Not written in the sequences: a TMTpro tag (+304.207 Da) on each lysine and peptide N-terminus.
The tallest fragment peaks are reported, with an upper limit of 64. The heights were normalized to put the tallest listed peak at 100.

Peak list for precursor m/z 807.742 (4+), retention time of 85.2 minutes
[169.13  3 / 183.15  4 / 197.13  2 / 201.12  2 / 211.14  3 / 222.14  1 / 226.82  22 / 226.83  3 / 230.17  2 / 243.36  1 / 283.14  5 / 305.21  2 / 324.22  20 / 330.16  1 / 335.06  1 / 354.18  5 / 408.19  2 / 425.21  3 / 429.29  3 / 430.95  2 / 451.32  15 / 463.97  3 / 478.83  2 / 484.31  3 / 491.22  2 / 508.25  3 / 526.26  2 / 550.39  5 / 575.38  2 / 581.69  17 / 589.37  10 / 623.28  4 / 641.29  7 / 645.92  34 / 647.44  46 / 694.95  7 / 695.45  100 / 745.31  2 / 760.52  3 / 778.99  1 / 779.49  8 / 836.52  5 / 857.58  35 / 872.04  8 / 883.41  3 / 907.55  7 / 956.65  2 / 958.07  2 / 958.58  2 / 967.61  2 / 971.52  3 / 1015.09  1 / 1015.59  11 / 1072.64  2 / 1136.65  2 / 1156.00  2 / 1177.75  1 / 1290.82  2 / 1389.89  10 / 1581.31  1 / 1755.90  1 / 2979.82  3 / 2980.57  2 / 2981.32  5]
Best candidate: TEKPILVPANAATDIEVPLPVK
Match probability: 99%
Alternatives: n/a
PTMs: only the fixed ones
Molecular formula: C130[13C]21H254N28[15N]6O41
Theoretical neutral mass: 3226.9362 Da
Bonds covered: 16 of 21
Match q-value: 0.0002
Protein: Desiccation-related protein (lea, Q6MP99)
Species: Bdellovibrio bacteriovorus
Residues whose order the peaks leave open: T1-K3, P4-I5, P8-A9, I15-E16
Fragment annotation: 169.13: int VP-CO, 183.15: int PI-CO, 197.13: int VP, 211.14: int PI, 283.14: int PAN, 305.21: cleaved tag, 324.22: y(3)²⁺, 330.16: int TDI, 354.18: int PANA, 425.21: int PANAA, 429.29: y(5)²⁺, 451.32: y(1), 478.83: y(6)²⁺, 484.31: b(3)²⁺, 526.26: int PANAAT, 550.39: y(2), 589.37: b(5)²⁺, 645.92: b(6)²⁺, 647.44: y(3), 695.45: b(7)²⁺, 760.52: y(4), 779.49: b(9)²⁺, 836.52: b(10)²⁺, 857.58: y(5), 872.04: b(11)²⁺, 907.55: b(12)²⁺, 956.65: y(6), 958.07: b(13)²⁺, 958.58: b(13)²⁺+i, 967.61: b(3), 1015.59: b(14)²⁺, 1136.65: b(16)²⁺, 1177.75: b(5), 1290.82: b(6), 1389.89: b(7)

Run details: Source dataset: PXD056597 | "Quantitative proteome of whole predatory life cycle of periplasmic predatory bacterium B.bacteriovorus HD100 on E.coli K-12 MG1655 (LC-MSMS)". Source species: Bdellovibrio bacteriovorus HD100. Sample conditions: strain: HD100 and K-12 MG1655; material: cell pellet; genotype: wild type; medium: Ca/HEPES buffer. Proteins were digested with trypsin. Measurements were performed with Orbitrap Fusion Lumos as the instrument.